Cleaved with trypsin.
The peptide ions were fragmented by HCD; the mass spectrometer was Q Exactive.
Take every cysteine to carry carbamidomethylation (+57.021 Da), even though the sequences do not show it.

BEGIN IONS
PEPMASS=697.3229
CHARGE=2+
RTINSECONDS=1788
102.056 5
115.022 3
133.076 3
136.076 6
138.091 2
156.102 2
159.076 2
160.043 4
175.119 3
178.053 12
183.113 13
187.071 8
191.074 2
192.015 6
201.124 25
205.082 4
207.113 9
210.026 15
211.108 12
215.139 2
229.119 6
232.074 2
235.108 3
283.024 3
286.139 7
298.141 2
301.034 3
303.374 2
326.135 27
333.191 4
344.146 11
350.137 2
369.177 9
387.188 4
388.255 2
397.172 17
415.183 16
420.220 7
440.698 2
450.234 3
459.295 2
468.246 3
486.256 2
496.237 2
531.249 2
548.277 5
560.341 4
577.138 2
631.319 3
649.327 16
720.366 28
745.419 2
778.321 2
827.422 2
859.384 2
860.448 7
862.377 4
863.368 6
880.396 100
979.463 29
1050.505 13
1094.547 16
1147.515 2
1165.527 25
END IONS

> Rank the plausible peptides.
EVDAVCATQSGTR
Confidence in the match: confident

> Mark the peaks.
a1+ 102.056, GT internal 159.076, y1+ 175.119, DA internal 187.071, a2+ 201.124, b2-H2O+ 211.108, b2+ 229.119, CA internal 232.074, VDA internal 286.139, b3-H2O+ 326.135, y3+ 333.191, b3+ 344.146, a4+ 387.188, b4-H2O+ 397.172, b4+ 415.183, y4+ 420.220, y8++ 440.698, b5-H2O+ 496.237, y5-NH3+ 531.249, y5+ 548.277, y6-H2O+ 631.319, y6+ 649.327, y7+ 720.366, y8-H2O+ 862.377, y8-NH3+ 863.368, y8+ 880.396, y9+ 979.463, y10+ 1050.505, y11-H2O+ 1147.515, y11+ 1165.527

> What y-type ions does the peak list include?
y1, y3, y4, y5, y6, y7, y8, y9, y10 and y11.

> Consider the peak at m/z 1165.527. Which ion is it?
That's y11+ at m/z 1165.527, in other words the last 11 residues (DAVCATQSGTR), charge 1+.